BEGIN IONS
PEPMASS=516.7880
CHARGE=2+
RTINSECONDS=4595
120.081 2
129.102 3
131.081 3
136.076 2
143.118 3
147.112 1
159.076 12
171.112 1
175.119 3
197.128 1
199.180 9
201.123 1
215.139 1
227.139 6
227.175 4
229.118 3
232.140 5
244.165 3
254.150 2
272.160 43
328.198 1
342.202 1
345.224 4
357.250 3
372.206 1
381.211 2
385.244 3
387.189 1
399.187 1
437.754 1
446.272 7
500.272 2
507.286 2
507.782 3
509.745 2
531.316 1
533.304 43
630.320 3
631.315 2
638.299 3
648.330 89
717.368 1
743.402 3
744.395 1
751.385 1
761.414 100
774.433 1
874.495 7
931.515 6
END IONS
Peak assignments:
* 131.081 = a(2)
* 143.118 = GI-CO internal
* 159.076 = b(2)
* 171.112 = GI internal
* 175.119 = y(1)
* 197.128 = TI-H2O internal
* 199.180 = II-CO internal
* 201.123 = ID-CO internal
* 215.139 = TI internal
* 227.175 = II internal
* 229.118 = ID internal
* 232.140 = y(2)
* 244.165 = a(3)
* 254.150 = b(3)-H2O
* 272.160 = b(3)
* 328.198 = y(3)-NH3
* 342.202 = IID internal
* 345.224 = y(3)
* 357.250 = a(4)
* 372.206 = y(7)-H2O++
* 381.211 = y(7)++
* 385.244 = b(4)
* 437.754 = y(8)++
* 446.272 = y(4)
* 500.272 = b(5)
* 507.782 = parent-H2O++
* 533.304 = y(5)
* 630.320 = y(6)-H2O
* 648.330 = y(6)
* 743.402 = y(7)-H2O
* 744.395 = y(7)-NH3
* 761.414 = y(7)
* 874.495 = y(8)
* 931.515 = y(9)
Likeliest peptide: TGIIDSTIGR (confidence 99%)
Modifications: none
Mass error: +0.3 ppm
Bonds covered: 9 of 9
Precursor neutral mass: 1031.561 Da

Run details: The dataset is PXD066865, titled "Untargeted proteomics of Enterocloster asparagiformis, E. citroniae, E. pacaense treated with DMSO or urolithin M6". Recorded for this sample: material: cell lysate; treatment: vehicle (DMSO); time: 4 h. The peptides come from proteins digested with trypsin. The spectra were recorded on Orbitrap Fusion.